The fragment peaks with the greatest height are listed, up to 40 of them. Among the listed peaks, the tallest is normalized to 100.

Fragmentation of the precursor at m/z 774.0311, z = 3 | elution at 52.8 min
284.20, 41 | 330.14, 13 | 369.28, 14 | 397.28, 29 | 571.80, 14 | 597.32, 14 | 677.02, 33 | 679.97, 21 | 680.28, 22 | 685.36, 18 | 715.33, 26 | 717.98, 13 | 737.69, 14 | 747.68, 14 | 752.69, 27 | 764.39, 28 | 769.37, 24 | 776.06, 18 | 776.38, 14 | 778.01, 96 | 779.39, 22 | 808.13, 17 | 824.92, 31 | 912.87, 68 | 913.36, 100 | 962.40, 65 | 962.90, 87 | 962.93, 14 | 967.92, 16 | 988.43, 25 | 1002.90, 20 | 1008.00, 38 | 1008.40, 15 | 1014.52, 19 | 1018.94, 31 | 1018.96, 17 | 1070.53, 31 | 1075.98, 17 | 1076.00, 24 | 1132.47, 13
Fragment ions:
y6+: 715.33
y16++: 912.87
y17++: 962.40
y18++: 1018.94
b3+: 284.20
b4+: 397.28
y12-NH3++: 680.28
p-CH4SO+++: 752.69
y16++ iso1: 913.36
y17++ iso1: 962.90
Best match: VAILVDDM[+15.9949]ADTC[+71.0371]GTIC[+71.0371]HAADK
P(correct): 0.60
Alternatives: something unlisted 0.40
Measured neutral mass: 2319.071 Da

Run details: Species of origin: Homo sapiens. Recorded for this sample: material: cerebral cortex; clinical group: chronic traumatic encephalopathy; extract: sarkosyl-insoluble fraction. Proteins were subjected to digestion with trypsin. Note that the instrument was timsTOF Pro.